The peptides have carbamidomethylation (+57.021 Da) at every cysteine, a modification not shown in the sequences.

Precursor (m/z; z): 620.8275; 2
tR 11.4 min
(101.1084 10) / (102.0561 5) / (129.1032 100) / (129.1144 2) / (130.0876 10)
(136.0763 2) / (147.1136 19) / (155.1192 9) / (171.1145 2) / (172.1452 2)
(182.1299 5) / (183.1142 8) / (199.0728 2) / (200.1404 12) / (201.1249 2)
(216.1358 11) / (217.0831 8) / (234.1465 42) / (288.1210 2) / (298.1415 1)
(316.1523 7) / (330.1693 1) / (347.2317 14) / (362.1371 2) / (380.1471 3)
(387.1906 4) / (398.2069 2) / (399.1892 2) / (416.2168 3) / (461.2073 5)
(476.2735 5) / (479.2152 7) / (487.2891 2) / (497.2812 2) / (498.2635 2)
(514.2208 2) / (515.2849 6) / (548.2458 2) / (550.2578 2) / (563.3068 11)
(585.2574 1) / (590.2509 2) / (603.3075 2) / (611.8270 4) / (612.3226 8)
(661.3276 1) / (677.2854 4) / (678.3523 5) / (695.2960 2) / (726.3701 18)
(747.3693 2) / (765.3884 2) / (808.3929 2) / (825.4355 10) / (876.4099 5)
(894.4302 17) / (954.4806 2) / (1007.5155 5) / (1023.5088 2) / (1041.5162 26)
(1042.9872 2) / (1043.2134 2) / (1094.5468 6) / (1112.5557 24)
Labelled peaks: 101.1084 -> a1 | 102.0561 -> Imm-E | 129.1032 -> y1-18 | 130.0876 -> y1-17 | 136.0763 -> Imm-Y | 147.1136 -> y1 | 172.1452 -> a2 | 182.1299 -> b2-18 | 183.1142 -> b2-17 | 199.0728 -> int. SE-18 | 200.1404 -> b2 | 201.1249 -> int. IS | 216.1358 -> y2-18 | 217.0831 -> int. SE | 234.1465 -> y2 | 288.1210 -> int. ASE | 298.1415 -> int. SEV-18 | 316.1523 -> int. SEV | 330.1693 -> int. SEI | 347.2317 -> y3 | 362.1371 -> int. YSE-18 | 380.1471 -> int. YSE | 387.1906 -> int. ASEV | 398.2069 -> b4-18 | 399.1892 -> b4-17 | 416.2168 -> b4 | 476.2735 -> y4 | 479.2152 -> int. SEVY | 487.2891 -> a5 | 497.2812 -> b5-18 | 498.2635 -> b5-17 | 515.2849 -> b5 | 563.3068 -> y5 | 611.8270 -> parent-18(2+) | 612.3226 -> parent-17(2+) | 661.3276 -> b6-17 | 678.3523 -> b6 | 726.3701 -> y6 | 747.3693 -> b7-18 | 765.3884 -> b7 | 825.4355 -> y7 | 876.4099 -> b8-18 | 894.4302 -> b8 | 954.4806 -> y8 | 1007.5155 -> b9 | 1023.5088 -> y9-18 | 1041.5162 -> y9 | 1094.5468 -> b10 | 1112.5557 -> y10
Top candidate: KASEVYSEISK
Conf.: very strong, 99%
Alternative assignments: none close
Mods: none
Elemental formula: C54H89N13O20
Precursor mass error: +4.6 ppm
Bonds covered: 10 of 10
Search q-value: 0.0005
Residues whose order the peaks leave open: none

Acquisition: enzyme=trypsin. Which instrument and fragmentation? Q Exactive HF and HCD.